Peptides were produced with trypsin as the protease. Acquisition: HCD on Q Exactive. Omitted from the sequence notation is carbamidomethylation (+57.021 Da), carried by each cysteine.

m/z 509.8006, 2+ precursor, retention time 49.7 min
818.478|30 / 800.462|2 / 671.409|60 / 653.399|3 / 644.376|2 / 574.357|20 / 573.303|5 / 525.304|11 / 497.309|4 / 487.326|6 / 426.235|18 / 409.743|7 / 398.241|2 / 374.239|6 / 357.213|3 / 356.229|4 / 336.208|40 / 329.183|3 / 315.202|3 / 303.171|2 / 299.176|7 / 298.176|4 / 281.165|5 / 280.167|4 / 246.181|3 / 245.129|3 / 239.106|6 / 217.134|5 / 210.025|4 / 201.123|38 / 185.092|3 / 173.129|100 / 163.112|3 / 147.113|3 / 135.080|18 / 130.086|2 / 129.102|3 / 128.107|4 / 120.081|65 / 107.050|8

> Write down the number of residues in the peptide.
Its length is 9 residues.

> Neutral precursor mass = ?
That works out to 1017.587 Da: (m/z − 1.00728) × 2.

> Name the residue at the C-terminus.
Lysine [K].

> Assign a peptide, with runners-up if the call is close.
{"SIFPSLQVK": 0.99}

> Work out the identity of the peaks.
m/z 120.081: immonium F
m/z 129.102: y1-H2O
m/z 130.086: y1-NH3
m/z 147.113: y1
m/z 173.129: a2
m/z 185.092: internal PS
m/z 201.123: b2
m/z 217.134: internal FP-CO
m/z 245.129: internal FP
m/z 246.181: y2
m/z 280.167: internal PSL-H2O
m/z 298.176: internal PSL
m/z 329.183: internal SLQ
m/z 336.208: y6^2
m/z 356.229: y3-H2O
m/z 357.213: y3-NH3
m/z 374.239: y3
m/z 409.743: y7^2
m/z 426.235: internal PSLQ
m/z 487.326: y4
m/z 525.304: internal PSLQV
m/z 574.357: y5
m/z 653.399: y6-H2O
m/z 671.409: y6
m/z 800.462: y7-H2O
m/z 818.478: y7

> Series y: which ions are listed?
y1, y2, y3, y4, y5, y6 and y7.

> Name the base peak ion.
m/z 173.129, ion a2, the first 2 residues (SI), charge 1+, minus CO.

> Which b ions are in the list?
b2.